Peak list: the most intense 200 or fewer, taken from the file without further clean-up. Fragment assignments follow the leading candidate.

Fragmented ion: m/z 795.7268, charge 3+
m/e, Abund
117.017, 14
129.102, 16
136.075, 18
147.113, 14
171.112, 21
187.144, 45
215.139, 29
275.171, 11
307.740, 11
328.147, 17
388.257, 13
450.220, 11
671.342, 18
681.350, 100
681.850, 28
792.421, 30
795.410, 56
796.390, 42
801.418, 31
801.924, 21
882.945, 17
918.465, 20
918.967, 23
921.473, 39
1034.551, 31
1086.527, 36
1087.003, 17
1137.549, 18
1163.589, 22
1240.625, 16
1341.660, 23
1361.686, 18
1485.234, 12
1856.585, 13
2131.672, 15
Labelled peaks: 129.102 is y1-H2O; 136.075 is imm. Y; 147.113 is y1; 187.144 is a2; 215.139 is b2; 275.171 is y2; 388.257 is y3; 671.342 is y12²⁺; 792.421 is y14-H2O²⁺; 801.418 is y14²⁺; 801.924 is y14²⁺ 13C; 882.945 is y15²⁺; 918.465 is y16²⁺; 918.967 is y16²⁺ 13C; 1240.625 is y11; 1341.660 is y12
Best match: LTGYDAYFLTGTDEHGQKIQK [90%]
Modifications: none | Monoisotopic mass: 2384.1648 Da | Cleavages seen: 9 of 20 | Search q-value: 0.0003 | Source protein: Methionine--tRNA ligase (metG, A0A4P9CBV5) | Protein positions: 40-60 | Taxon: Eubacterium maltosivorans | Order taken from the database: L1-T2, G3-D5, F8-L9, G11-K18

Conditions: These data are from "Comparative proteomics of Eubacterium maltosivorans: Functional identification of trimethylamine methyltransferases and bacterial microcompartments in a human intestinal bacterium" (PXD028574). Taxonomy: Eubacterium maltosivorans. Cleaved with trypsin. Instrument used: Orbitrap Exploris 480. Fragmentation used: HCD.